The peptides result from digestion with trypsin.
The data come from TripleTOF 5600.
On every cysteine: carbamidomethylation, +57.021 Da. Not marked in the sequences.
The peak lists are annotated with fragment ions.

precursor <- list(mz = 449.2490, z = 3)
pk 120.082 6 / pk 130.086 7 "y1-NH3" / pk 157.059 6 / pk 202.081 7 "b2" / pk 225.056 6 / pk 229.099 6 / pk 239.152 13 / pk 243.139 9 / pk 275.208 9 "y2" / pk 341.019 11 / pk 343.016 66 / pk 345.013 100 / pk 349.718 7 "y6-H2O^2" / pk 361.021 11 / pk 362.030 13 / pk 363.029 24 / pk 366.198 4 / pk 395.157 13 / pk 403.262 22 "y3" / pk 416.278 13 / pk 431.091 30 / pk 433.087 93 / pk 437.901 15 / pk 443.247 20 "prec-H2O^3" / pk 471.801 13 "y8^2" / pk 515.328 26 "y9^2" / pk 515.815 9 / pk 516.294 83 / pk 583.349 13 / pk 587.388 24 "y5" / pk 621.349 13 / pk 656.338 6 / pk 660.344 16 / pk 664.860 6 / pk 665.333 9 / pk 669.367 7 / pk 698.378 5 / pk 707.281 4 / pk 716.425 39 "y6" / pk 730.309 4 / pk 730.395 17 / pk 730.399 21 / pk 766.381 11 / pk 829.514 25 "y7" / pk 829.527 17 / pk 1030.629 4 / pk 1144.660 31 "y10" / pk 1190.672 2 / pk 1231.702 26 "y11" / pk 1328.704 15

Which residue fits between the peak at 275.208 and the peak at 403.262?
For a gap of 128.054, the match is glutamine (Q), with residue mass 128.059.

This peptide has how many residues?
The peptide is 12 residues long.

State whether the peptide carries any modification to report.
Nope.

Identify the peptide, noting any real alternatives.
NSDSILEAIQKK (99%)

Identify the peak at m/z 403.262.
m/z 403.262, ion y3, the last 3 residues (QKK), charge 1+.

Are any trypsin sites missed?
Yes: after K11 (1 in all).